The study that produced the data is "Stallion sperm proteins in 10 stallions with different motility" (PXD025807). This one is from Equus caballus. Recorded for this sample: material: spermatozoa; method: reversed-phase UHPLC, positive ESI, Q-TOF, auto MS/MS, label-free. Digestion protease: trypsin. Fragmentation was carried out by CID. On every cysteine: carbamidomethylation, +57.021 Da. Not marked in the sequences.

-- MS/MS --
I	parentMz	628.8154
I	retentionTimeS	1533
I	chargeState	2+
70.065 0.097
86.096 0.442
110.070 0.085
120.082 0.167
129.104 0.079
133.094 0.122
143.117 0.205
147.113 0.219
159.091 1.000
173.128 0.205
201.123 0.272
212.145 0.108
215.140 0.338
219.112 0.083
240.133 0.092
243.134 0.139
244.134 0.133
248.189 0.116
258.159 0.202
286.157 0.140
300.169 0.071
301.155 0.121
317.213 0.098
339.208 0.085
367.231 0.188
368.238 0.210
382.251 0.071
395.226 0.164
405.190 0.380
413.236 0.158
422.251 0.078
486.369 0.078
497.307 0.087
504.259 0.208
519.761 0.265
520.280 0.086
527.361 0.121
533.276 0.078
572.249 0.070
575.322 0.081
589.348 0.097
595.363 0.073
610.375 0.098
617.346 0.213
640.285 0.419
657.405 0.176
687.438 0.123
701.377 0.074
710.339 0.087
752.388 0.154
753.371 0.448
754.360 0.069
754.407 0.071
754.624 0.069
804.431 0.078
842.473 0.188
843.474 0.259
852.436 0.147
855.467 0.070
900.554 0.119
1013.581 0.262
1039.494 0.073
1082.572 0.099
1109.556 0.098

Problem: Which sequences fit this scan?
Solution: FAWVLGMNYR [99%]

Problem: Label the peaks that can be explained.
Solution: 86.096 (imm. L/I) | 120.082 (imm. F) | 159.091 (imm. W) | 219.112 (b2) | 405.190 (b3) | 504.259 (b4) | 519.761 (y8^2+) | 589.348 (a5) | 617.346 (b5) | 640.285 (y5) | 753.371 (y6) | 852.436 (y7) | 1109.556 (y9)

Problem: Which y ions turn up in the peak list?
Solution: y5, y6, y7, y8 and y9.

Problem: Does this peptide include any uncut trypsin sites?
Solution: No missed cleavages.

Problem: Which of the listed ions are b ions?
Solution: b2, b3, b4 and b5.